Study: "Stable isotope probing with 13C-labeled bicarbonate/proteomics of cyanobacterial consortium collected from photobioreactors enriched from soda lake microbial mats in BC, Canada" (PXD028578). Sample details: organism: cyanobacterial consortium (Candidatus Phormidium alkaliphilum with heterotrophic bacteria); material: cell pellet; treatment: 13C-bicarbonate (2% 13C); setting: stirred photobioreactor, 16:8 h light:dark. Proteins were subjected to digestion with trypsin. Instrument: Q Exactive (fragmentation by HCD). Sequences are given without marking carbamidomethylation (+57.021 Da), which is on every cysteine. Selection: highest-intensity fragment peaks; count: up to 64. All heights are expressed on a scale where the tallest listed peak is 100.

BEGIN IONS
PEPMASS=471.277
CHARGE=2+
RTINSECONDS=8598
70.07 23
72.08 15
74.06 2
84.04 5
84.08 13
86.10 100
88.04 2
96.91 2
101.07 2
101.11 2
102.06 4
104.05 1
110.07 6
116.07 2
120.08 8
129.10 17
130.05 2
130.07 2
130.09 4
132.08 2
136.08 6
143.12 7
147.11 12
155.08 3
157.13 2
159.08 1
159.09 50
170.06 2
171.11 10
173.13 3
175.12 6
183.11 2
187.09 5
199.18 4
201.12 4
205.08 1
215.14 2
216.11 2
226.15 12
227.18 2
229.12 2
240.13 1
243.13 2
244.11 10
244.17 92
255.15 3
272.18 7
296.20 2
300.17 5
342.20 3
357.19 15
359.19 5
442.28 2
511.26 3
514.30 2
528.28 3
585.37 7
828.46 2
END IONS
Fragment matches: y1 (147.11), y2 (244.17), y3 (359.19), y5 (585.37), y7 (828.46), b2 (171.11), b3 (357.19), y1-18 (129.10), y1-17 (130.09), y2-18 (226.15), a2 (143.12), internal LI-28 (199.18), internal ID-28 (201.12), internal GW-28 (216.11), internal LI (227.18), internal ID (229.12), internal GW (244.11), internal WL-28 (272.18), internal WL (300.17), internal LID (342.20), internal WLID (528.28), imm. P (70.07), imm. K-17 (84.08), imm. L/I (86.10), imm. D (88.04), imm. K (101.11), imm. W (159.09)
Best match: LGWLIDPK, about even, 50%; or IGWLIDPK, about even, 50%
Leucine and isoleucine cannot be told apart here.
Observed mass: 940.539 Da